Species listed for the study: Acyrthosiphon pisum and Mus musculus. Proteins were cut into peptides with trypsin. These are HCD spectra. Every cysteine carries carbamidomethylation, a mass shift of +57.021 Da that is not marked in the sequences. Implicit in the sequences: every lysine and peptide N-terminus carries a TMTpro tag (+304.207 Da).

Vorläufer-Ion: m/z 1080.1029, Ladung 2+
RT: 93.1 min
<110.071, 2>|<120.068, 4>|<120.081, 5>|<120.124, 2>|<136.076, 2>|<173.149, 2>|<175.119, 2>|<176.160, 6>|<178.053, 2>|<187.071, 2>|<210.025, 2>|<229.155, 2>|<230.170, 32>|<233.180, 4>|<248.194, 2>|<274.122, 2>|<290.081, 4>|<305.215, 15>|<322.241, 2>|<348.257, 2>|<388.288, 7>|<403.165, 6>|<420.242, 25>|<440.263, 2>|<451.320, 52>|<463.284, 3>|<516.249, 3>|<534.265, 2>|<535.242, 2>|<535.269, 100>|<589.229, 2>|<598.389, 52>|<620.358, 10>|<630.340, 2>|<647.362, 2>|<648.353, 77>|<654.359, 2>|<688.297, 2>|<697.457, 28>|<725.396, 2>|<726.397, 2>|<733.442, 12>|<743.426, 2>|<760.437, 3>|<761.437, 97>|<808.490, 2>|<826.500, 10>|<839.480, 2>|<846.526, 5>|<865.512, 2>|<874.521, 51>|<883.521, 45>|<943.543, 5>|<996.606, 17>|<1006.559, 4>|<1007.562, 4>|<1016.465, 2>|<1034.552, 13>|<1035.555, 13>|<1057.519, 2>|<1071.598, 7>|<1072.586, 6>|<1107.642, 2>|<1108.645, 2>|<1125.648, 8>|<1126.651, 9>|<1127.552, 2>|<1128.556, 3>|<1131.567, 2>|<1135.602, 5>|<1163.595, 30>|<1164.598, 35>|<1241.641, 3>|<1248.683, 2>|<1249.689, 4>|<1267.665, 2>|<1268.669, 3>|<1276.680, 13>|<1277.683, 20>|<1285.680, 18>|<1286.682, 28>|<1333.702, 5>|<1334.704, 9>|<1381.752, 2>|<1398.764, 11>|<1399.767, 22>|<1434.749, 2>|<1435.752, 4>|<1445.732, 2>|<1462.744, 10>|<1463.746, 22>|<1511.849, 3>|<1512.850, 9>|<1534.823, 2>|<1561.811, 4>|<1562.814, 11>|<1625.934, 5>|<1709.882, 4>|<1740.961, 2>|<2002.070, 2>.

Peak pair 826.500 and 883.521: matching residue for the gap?
Observed difference: 57.021. Matching residue: glycine (G). Residue mass: 57.021.

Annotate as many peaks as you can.
451.320 y1+, 598.389 y2+, 697.457 y3+, 826.500 y4+, 883.521 y5+, 996.606 y6+, 1125.648 y7+, 1285.680 y8+, 1398.764 y9+, 1511.849 y10+, 420.242 b1+, 535.269 b2+, 648.353 b3+, 761.437 b4+, 874.521 b5+, 1034.552 b6+, 1163.595 b7+, 1276.680 b8+, 1333.702 b9+, 1462.744 b10+, 1561.811 b11+, 808.490 y4-H2O+, 865.512 y5-H2O+, 1107.642 y7-H2O+, 1267.665 y8-H2O+, 630.340 b3-H2O+, 743.426 b4-H2O+, 620.358 a3+, 733.442 a4+, 846.526 a5+, 1006.559 a6+, 1135.602 a7+, 1248.683 a8+, 1434.749 a10+, 187.071 int(GE), 274.122 int(IC), 290.081 int(CE), 403.165 int(ICE), 516.249 int(IICE), 120.081 F immonium, 305.215 whole tag, 1007.562 a6+ iso1, 1035.555 b6+ iso1, 1108.645 y7-H2O+ iso1, 1126.651 y7+ iso1, 1164.598 b7+ iso1, 1277.683 b8+ iso1

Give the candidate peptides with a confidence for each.
  DDIIICEIGEVFK 99%